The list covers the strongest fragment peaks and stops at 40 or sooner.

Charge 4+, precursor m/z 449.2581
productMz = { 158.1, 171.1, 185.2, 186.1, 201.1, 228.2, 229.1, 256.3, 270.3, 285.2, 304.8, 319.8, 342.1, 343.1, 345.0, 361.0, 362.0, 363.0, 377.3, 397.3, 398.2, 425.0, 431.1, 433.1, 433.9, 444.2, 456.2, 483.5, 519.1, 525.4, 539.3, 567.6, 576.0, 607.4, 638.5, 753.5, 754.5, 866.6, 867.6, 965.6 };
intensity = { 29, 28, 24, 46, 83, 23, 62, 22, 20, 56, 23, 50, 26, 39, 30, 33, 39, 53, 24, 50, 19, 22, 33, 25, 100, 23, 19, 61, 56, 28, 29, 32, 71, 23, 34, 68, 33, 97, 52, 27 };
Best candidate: IDINTSNAVIDIKHIK - very strong
Mods: none
Elemental formula: C79H136N22O25
Monoisotopic mass: 1793.0047 Da
Explained intensity: 61%
Bond coverage: 11 of 15
From protein: Uncharacterized protein (Ccel_0254, B8I561)
Residues: 273-288
Taxon: Ruminiclostridium cellulolyticum
Residues the ladder does not order: I1-D2, T5-S6, H14-K16
Ion assignments:
201.1	a2+
229.1	b2+
319.8	y5++
342.1	b3+
377.3	y6++
397.3	y3+
398.2	y3+ isotope
433.9	y7++
456.2	b4+
483.5	y8++
519.1	y9++
525.4	y4+
539.3	b5-H2O+
576.0	y10++
638.5	y5+
753.5	y6+
754.5	y6+ isotope
866.6	y7+
867.6	y7+ isotope
965.6	y8+

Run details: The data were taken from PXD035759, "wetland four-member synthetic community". Conditions of this sample: organism: Ruminiclostridium cellulolyticum + Desulfovibrio vulgaris + Methanospirillum hungatei + Methanosaeta concilii; strain: H10 + Hildenborough + JF-1 + GP6; material: cells (quad-culture cell pellet); medium: modified VM medium with 10 g/L cellulose. The proteins had been digested by trypsin. Acquired on LTQ Orbitrap Elite with HCD. Fragments were measured at unit resolution, so match them within 0.5 m/z.